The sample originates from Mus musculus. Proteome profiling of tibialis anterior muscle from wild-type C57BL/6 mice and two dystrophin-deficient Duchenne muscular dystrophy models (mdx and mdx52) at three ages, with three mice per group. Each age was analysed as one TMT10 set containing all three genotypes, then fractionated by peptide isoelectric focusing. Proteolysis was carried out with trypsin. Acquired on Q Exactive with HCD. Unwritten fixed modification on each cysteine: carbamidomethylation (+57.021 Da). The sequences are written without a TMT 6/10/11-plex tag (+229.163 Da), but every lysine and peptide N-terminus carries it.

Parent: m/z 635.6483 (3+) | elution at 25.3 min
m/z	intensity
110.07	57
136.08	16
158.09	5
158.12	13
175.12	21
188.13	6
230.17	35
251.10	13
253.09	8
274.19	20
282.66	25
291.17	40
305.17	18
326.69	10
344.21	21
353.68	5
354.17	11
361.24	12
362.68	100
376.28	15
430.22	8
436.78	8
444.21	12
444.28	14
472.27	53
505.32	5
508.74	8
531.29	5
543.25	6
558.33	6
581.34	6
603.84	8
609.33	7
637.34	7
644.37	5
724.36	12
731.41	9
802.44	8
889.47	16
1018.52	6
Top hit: NQHDYESASLQEVR (confidence 0.99)
Theoretical neutral mass: 1903.9227 Da | Error: +0.2 ppm | Bond coverage: 12 of 13 | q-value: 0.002 | Species: Mus musculus | Termini: one end was not made by the enzyme | Order not fixed by the main ion series: Q11-E12
Interpreted peaks:
110.07	57	immonium H
136.08	16	immonium Y
158.09	5	y1-NH3
158.12	13	?
175.12	21	y1
188.13	6	?
230.17	35	tag ion
251.10	13	?
253.09	8	int(HD)
274.19	20	y2
282.66	25	?
291.17	40	?
305.17	18	b3(2+)
326.69	10	?
344.21	21	b1
353.68	5	b4-H2O(2+)
354.17	11	b4-NH3(2+)
361.24	12	?
362.68	100	b4(2+)
376.28	15	?
430.22	8	?
436.78	8	?
444.21	12	b5(2+)
444.28	14	a2
472.27	53	b2
505.32	5	?
508.74	8	b6(2+)
531.29	5	y4
543.25	6	b7-H2O(2+)
558.33	6	?
581.34	6	a3
603.84	8	?
609.33	7	b3
637.34	7	?
644.37	5	y5
724.36	12	b4
731.41	9	y6
802.44	8	y7
889.47	16	y8
1018.52	6	y9